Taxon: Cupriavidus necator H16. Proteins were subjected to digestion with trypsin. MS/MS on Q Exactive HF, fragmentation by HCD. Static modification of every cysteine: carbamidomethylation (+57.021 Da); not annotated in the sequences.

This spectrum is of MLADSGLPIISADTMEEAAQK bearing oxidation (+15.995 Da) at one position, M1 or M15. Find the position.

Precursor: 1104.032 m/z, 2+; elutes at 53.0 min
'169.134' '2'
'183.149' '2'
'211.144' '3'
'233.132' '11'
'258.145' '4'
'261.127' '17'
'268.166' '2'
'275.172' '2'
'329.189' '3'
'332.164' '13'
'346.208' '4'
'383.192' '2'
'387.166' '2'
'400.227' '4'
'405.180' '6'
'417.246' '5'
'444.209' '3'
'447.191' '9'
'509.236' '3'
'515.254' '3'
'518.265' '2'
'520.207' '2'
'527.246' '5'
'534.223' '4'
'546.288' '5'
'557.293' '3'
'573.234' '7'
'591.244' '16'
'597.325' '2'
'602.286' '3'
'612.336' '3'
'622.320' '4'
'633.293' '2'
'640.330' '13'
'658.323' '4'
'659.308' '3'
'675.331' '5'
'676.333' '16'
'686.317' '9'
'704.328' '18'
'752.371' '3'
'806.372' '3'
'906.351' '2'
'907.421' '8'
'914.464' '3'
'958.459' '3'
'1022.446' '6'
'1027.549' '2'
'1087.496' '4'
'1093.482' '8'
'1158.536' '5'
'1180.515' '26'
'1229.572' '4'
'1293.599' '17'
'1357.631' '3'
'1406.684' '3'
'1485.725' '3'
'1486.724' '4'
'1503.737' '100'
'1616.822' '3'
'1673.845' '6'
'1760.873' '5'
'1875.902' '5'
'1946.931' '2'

Fits M1, not M15: b7 at 704.328, y11 at 1180.515 and y14 at 1503.737. The position is M1, as in M[+15.9949]LADSGLPIISADTMEEAAQK.

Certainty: secure, 99%
Fragment annotation: 275.172 (y2), 346.208 (y3), 417.246 (y4), 546.288 (y5), 675.331 (y6), 806.372 (y7), 907.421 (y8), 1022.446 (y9), 1093.482 (y10), 1180.515 (y11), 1293.599 (y12), 1406.684 (y13), 1503.737 (y14), 752.371 (y14++), 1616.822 (y15), 1673.845 (y16), 1760.873 (y17), 1875.902 (y18), 1946.931 (y19), 261.127 (b2), 332.164 (b3), 447.191 (b4), 534.223 (b5), 591.244 (b6), 704.328 (b7), 914.464 (b9), 1027.549 (b10), 258.145 (y2-NH3), 1485.725 (y14-H2O), 268.166 (b3-CH4SO), 383.192 (b4-CH4SO), 527.246 (b6-CH4SO), 573.234 (b6-H2O), 640.330 (b7-CH4SO), 686.317 (b7-H2O), 233.132 (a2), 676.333 (a7), 183.149 (internal LP-CO), 211.144 (internal LP), 597.325 (internal PIISAD), 1486.724 (y14-H2O iso1)